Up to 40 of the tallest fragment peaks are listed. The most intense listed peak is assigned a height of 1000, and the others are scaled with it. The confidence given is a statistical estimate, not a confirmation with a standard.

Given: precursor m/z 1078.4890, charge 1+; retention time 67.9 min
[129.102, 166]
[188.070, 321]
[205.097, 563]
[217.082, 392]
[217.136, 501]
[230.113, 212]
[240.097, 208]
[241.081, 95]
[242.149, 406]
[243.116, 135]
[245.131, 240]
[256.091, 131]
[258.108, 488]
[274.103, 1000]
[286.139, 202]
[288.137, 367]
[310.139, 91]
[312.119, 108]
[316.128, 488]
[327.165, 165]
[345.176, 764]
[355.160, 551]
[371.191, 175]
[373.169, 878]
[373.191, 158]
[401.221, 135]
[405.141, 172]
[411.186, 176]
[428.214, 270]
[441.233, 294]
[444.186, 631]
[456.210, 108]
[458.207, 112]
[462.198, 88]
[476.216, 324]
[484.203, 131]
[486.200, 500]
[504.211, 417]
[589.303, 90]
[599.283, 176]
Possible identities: {"SEGVMIQEW": 0.99}
Mods: none; Precursor mass error: +1.5 ppm; Intensity explained: 63%; Taxon: Homo sapiens; Neutral mass: 1077.482 Da
Assigned peaks:
274.103 b3
373.169 b4
345.176 a4
444.186 y3-H2O
205.097 y1
355.160 b4-H2O
486.200 b5-H2O
316.128 y2-H2O
504.211 b5
217.082 b2
288.137 int GVM
476.216 a5
286.139 int EGV
599.283 b6-H2O
371.191 int IQE
373.191 int MIQ
401.221 int GVMI
462.198 y3

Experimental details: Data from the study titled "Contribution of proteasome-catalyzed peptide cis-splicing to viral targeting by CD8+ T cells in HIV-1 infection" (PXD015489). Species of origin: Homo sapiens. Sample conditions: strain: C8166; material: T cell line cells; treatment: HIV-1 IIIB infection; extract: HLA class I-bound peptides (W6/32 immunoprecipitation). The peptides under study were measured in the absence of a protease digestion step. Acquisition was done on Orbitrap Fusion Lumos.